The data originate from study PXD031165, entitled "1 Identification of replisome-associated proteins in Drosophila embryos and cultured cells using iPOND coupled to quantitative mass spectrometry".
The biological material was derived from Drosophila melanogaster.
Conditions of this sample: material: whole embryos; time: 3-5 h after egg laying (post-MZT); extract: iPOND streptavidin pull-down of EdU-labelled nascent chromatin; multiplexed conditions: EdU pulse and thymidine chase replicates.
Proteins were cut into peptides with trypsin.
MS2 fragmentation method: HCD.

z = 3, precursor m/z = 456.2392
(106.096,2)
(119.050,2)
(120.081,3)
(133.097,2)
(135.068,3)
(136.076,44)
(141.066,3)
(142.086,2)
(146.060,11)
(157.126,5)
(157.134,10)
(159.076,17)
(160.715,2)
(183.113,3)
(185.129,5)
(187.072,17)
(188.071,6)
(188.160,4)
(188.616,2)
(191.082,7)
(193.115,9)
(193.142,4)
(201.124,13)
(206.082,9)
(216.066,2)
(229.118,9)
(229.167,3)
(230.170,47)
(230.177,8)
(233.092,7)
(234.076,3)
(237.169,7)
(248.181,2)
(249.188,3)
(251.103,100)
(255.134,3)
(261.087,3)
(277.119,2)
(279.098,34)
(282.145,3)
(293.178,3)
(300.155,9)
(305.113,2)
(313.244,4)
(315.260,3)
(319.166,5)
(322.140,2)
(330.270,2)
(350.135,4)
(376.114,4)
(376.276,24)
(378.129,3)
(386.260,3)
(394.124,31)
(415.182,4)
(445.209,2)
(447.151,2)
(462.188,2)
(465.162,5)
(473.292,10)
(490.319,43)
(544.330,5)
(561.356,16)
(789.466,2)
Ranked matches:
1) DYDALDIANK[TMT6plex] (high)
Formula: C57[13C]4H96N13[15N]O21 | Calculated mass: 1365.6979 Da | Mass error: -1.6 ppm | From protein: IP17216p (RpL23a, A1A6X4) | Species: Drosophila melanogaster | Order taken from the database: D1-Y2, D6-I7
Labelled peaks:
(106.096,2) unknown
(119.050,2) unknown
(120.081,3) unknown
(133.097,2) unknown
(135.068,3) unknown
(136.076,44) Imm-Y
(141.066,3) unknown
(142.086,2) unknown
(146.060,11) unknown
(157.126,5) unknown
(157.134,10) internal-AL-CO
(159.076,17) internal-DA-CO
(160.715,2) unknown
(183.113,3) unknown
(185.129,5) internal-AL
(187.072,17) internal-DA
(188.071,6) unknown
(188.160,4) unknown
(188.616,2) unknown
(191.082,7) unknown
(193.115,9) unknown
(193.142,4) unknown
(201.124,13) internal-LD-CO
(206.082,9) unknown
(216.066,2) unknown
(229.118,9) internal-LD
(229.167,3) unknown
(230.170,47) whole tag
(230.177,8) unknown
(233.092,7) unknown
(234.076,3) unknown
(237.169,7) unknown
(248.181,2) unknown
(249.188,3) unknown
(251.103,100) a2
(255.134,3) unknown
(261.087,3) b2-H2O
(277.119,2) unknown
(279.098,34) b2
(282.145,3) unknown
(293.178,3) unknown
(300.155,9) internal-DAL
(305.113,2) unknown
(313.244,4) unknown
(315.260,3) unknown
(319.166,5) unknown
(322.140,2) unknown
(330.270,2) unknown
(350.135,4) internal-YDA
(376.114,4) b3-H2O
(376.276,24) y1
(378.129,3) unknown
(386.260,3) unknown
(394.124,31) b3
(415.182,4) internal-DALD
(445.209,2) unknown
(447.151,2) b4-H2O
(462.188,2) unknown
(465.162,5) b4
(473.292,10) y2-NH3
(490.319,43) y2
(544.330,5) y3-NH3
(561.356,16) y3
(789.466,2) y5